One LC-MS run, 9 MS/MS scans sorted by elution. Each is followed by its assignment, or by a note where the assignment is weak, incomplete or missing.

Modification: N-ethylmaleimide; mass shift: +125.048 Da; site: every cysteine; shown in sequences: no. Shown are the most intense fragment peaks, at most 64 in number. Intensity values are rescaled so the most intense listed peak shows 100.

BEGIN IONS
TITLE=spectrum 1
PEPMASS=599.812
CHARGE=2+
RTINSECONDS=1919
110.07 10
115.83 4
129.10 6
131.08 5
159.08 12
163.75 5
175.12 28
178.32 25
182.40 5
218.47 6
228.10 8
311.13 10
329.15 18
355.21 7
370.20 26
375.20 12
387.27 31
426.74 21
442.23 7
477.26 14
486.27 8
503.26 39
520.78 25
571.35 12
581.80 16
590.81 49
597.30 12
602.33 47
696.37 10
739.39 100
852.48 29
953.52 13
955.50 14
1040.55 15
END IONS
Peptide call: GTSTLHVQAER
Match confidence: 99%
PTMs: none | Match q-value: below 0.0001 | Order not shown by the fragments: G1-T2, A9-E10
Peak annotations:
Imm-H	110.07
a2	131.08
b2	159.08
y1	175.12
b3-H2O	228.10
b4-H2O	329.15
y6++	370.20
y3	375.20
y7++	426.74
b5-H2O	442.23
y8++	477.26
y4	503.26
y9++	520.78
prec-H2O++	590.81
b6	597.30
y5	602.33
b7	696.37
y6	739.39
y7	852.48
y8	953.52
y9	1040.55

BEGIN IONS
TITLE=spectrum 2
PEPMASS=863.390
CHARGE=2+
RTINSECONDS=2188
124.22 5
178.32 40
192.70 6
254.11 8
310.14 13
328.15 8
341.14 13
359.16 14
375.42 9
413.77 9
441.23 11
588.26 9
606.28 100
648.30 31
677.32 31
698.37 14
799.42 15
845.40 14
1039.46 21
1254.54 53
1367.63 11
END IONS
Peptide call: EASAISQNNYPESMGK
Match confidence: 90%
PTMs: none | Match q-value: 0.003 | Order not shown by the fragments: E1-A4, S6-Q7, N8-Y10, P11-K16
Peak annotations:
b4-H2O	341.14
b4	359.16
y6	648.30
y9	1039.46
y11	1254.54
y12	1367.63

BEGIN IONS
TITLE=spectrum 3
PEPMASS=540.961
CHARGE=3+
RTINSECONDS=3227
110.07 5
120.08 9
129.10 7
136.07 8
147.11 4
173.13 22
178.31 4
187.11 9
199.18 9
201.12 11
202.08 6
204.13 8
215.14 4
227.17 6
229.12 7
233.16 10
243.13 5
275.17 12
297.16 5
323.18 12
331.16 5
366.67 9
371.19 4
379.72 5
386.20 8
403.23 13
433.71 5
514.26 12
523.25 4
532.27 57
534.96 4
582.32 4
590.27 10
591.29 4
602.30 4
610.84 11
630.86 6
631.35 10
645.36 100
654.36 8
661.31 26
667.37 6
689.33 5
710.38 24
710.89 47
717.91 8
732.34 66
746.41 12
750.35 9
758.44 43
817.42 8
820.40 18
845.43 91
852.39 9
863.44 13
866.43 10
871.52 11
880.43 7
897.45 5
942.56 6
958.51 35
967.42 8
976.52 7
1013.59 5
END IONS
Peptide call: Q[Deamidated]GGVQHAALLLEQAGK
Match confidence: 98%
PTMs: deamidation on Q1 | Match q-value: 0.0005 | Order not shown by the fragments: G3-H6
Peak annotations:
Imm-H	110.07
y1-H2O	129.10
y1	147.11
y2-NH3	187.11
internal-LL-CO	199.18
y2	204.13
internal-LE-CO	215.14
internal-LL	227.17
internal-LE	243.13
y3	275.17
y6++	323.18
b7-H2O++	331.16
b8-H2O++	366.67
internal-LEQ	371.19
y7++	379.72
y4-NH3	386.20
y4	403.23
y5-H2O	514.26
y5	532.27
prec-H2O+++	534.96
b6-H2O	590.27
y12-H2O++	630.86
y12-NH3++	631.35
y6	645.36
b7-H2O	661.31
y14++	717.91
b8-H2O	732.34
y15++	746.41
b8	750.35
y7	758.44
b9-H2O	845.43
b9	863.44
y8	871.52
y9	942.56
b10-H2O	958.51
b10	976.52
y10	1013.59

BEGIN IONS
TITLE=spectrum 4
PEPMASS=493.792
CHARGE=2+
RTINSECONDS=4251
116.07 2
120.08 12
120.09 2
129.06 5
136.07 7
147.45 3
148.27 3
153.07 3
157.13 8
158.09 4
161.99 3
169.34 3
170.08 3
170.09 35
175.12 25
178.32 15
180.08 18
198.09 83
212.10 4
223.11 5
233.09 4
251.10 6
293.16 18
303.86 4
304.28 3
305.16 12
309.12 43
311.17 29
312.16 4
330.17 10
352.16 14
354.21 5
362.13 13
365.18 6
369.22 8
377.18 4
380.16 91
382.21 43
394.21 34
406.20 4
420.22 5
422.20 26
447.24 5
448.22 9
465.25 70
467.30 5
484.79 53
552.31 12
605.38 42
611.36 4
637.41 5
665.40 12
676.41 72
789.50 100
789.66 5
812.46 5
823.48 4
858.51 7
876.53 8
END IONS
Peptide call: QS[Dehydrated]LALGLFR
Match confidence: 85%
PTMs: dehydration on S2 | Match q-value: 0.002 | Order not shown by the fragments: L5-G6
Peak annotations:
Imm-F	120.08
y1-NH3	158.09
a2	170.09
y1	175.12
b2-H2O	180.08
b2	198.09
b3-H2O	293.16
y2-NH3	305.16
b3	311.17
a4	354.21
b4-NH3	365.18
b4	382.21
prec-H2O++	484.79
b6	552.31
y5	605.38
a7	637.41
b7	665.40
y6	676.41
y7	789.50
b8	812.46
y8	858.51

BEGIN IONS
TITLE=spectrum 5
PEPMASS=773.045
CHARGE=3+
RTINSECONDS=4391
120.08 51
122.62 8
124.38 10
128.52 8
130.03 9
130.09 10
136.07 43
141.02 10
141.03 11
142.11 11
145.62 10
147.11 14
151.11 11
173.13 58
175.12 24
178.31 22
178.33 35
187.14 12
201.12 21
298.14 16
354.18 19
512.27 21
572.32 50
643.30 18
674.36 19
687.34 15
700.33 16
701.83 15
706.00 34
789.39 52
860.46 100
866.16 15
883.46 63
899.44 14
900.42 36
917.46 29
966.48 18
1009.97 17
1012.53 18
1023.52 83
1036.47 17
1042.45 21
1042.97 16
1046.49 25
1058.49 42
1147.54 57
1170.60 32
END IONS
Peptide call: VRQTFLDYFTEQN[Deamidated]GHSFVK
Match confidence: 98%
PTMs: deamidation on N13 | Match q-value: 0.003 | Order not shown by the fragments: V1-D7, E11-Q12, G14-F17
Peak annotations:
b2-NH3++	120.08
y1-NH3	130.09
Imm-Y	136.07
y1	147.11
b8++	512.27
y6	674.36
y7	789.39
b7	860.46
y8-H2O	899.44
y8-NH3	900.42
b8	1023.52
b17++	1036.47
y9	1046.49
y10	1147.54
b9	1170.60

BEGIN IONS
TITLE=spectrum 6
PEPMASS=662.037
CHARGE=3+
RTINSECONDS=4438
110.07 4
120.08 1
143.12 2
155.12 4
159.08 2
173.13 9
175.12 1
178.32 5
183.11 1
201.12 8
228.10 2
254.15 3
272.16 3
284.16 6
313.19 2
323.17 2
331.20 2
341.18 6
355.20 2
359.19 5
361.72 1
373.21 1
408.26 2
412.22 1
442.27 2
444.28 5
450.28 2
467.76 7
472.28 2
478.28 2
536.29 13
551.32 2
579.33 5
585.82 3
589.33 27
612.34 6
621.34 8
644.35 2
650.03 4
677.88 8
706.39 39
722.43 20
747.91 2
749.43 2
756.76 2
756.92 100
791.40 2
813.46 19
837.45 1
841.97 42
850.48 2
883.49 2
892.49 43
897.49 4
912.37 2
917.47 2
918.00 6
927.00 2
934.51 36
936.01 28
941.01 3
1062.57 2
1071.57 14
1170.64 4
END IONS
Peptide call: LSTGITGLAVHPDPLH[Oxidation]ALR
Match confidence: 65%
Lower-ranked matches: LSTGITGLAVHPDP[Oxidation]LHALR - 10%
Positional isomers that this scan does not fully resolve.
Peak annotations under the best match:
Imm-H	110.07
internal-TG	159.08
a2	173.13
y1	175.12
b2-H2O	183.11
b2	201.12
internal-TGI-H2O	254.15
internal-TGI	272.16
b3-H2O	284.16
a4	331.20
b4-H2O	341.18
b4	359.19
y6++	361.72
internal-TGIT	373.21
a5	444.28
y8++	467.76
b5	472.28
y9++	536.29
y10++	585.82
b7-H2O	612.34
y11++	621.34
y12++	677.88
y13++	706.39
y6	722.43
y14-H2O++	747.91
y14++	756.92
y15++	813.46
y16++	841.97
y17-H2O++	883.49
y17++	892.49
y18-H2O++	927.00
y8	934.51
y18++	936.01
y9	1071.57
y10	1170.64

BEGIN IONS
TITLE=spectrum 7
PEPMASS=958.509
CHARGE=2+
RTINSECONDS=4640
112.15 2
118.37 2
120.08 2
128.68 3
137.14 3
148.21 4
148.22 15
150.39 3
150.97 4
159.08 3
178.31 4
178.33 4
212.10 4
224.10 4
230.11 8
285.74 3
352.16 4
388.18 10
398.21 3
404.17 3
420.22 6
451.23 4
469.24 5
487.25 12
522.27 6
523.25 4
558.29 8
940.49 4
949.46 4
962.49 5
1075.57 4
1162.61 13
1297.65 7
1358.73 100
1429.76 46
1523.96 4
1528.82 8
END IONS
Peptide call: ASTQVAPVSLSNIEVSWK
Match confidence: 90%
PTMs: none | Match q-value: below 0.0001 | Order not shown by the fragments: A1-S2, T3-Q4, P7-V8, S11-V15, S16-K18
Peak annotations:
b2	159.08
internal-TQ-H2O	212.10
internal-TQ	230.11
b4	388.18
y3	420.22
b5-H2O	469.24
b5	487.25
b6	558.29
y8	962.49
y9	1075.57
y10	1162.61
y12	1358.73
y13	1429.76
y14	1528.82

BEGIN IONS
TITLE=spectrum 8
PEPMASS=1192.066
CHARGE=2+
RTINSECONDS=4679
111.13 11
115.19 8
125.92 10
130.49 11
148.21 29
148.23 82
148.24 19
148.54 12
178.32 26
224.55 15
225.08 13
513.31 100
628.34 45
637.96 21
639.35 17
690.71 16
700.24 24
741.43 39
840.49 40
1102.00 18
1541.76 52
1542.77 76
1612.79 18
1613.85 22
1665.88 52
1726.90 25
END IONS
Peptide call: TDAEGDEPLDDSNALVIDPLQR
Match confidence: 30%
Lower-ranked matches: TEGEGDEPLDDSNALVIDPLQR - 30%
More than one peptide fits the precursor and some of the fragments.
Peak annotations under the best match:
y4	513.31
y5	628.34
b7-H2O	700.24
y6	741.43
y7	840.49
y15	1665.88

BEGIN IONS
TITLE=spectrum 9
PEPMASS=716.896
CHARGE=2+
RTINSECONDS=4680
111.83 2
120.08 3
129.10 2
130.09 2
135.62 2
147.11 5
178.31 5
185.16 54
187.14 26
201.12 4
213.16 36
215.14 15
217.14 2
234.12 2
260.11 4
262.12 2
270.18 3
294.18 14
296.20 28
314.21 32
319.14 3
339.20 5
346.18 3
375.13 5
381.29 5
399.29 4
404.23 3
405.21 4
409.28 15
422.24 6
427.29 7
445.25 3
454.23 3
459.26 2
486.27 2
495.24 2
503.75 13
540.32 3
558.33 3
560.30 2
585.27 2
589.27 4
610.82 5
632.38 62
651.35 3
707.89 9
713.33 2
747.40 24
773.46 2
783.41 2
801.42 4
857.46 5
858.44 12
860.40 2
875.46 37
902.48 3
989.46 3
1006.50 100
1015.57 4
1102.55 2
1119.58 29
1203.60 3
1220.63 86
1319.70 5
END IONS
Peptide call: IVTIMQN[Deamidated]PLQFK
Match confidence: 99%
PTMs: deamidation on N7 | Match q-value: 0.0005 | Order not shown by the fragments: P8-L9
Peak annotations:
Imm-F	120.08
y1-H2O	129.10
y1-NH3	130.09
y1	147.11
a2	185.16
internal-TI-CO	187.14
internal-VT	201.12
b2	213.16
internal-TI	215.14
internal-MQ	260.11
y2	294.18
b3-H2O	296.20
b3	314.21
internal-PLQ	339.20
internal-TIM	346.18
internal-MQN[Deamidated]	375.13
a4	399.29
y3-H2O	404.23
y3-NH3	405.21
b4-H2O	409.28
y3	422.24
b4	427.29
internal-VTIM	445.25
internal-QN[Deamidated]PL	454.23
y8-NH3++	495.24
y8++	503.75
b5-H2O	540.32
b5	558.33
y9++	560.30
y10++	610.82
y5	632.38
y11-H2O++	651.35
prec-H2O++	707.89
y6	747.40
b7-H2O	783.41
b7	801.42
y7-NH3	858.44
y7	875.46
y8	1006.50
y9-NH3	1102.55
y9	1119.58
y10-NH3	1203.60
y10	1220.63
y11	1319.70

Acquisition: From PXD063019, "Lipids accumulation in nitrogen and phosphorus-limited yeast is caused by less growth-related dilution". The study covers Yarrowia lipolytica and Rhodotorula toruloides. Digest: trypsin. MS2 fragmentation method: HCD.